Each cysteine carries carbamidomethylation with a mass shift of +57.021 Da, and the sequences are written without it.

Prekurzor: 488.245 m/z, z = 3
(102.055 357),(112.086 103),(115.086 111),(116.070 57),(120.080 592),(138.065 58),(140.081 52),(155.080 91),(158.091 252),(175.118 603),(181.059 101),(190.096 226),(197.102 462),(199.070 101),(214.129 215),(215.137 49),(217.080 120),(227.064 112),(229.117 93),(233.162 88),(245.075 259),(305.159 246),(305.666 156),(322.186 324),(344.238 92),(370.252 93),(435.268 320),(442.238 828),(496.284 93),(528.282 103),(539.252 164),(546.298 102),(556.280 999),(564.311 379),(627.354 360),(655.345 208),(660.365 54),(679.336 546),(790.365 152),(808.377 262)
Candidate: GRLDNVEDELFR (firm, 99%)
Calculated monoisotopic mass: 1461.7212 Da
Intensity explained: 85%
Bond coverage: 9 of 11
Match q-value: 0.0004
Protein match: ATP synthase subunit delta (atpH, Q9K4D6)
Protein positions: 118-129
Observed mass: 1461.713 Da
Residues the ladder does not order: G1-R2, L3-D4
Peak labels:
| m/z | ion |
|---|---|
| 102.055 | immonium E |
| 112.086 | immonium R-NH3 |
| 120.080 | immonium F |
| 158.091 | y1-NH3 |
| 175.118 | y1 |
| 197.102 | b2-NH3 |
| 214.129 | b2 |
| 217.080 | int(ED-CO) |
| 227.064 | int(ED-H2O) |
| 229.117 | int(LD) |
| 245.075 | int(ED) |
| 305.159 | y2-NH3 |
| 322.186 | y2 |
| 435.268 | y3 |
| 442.238 | b4 |
| 528.282 | a5 |
| 539.252 | b5-NH3 |
| 546.298 | y4-H2O |
| 556.280 | b5 |
| 564.311 | y4 |
| 627.354 | a6 |
| 655.345 | b6 |
| 679.336 | y5 |
| 790.365 | y6-H2O |
| 808.377 | y6 |

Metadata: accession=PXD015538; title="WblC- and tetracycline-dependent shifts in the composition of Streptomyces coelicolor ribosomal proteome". Derived from Streptomyces coelicolor A3(2). Proteins were proteolysed with trypsin. Precursors were fragmented using HCD; instrument: Q Exactive.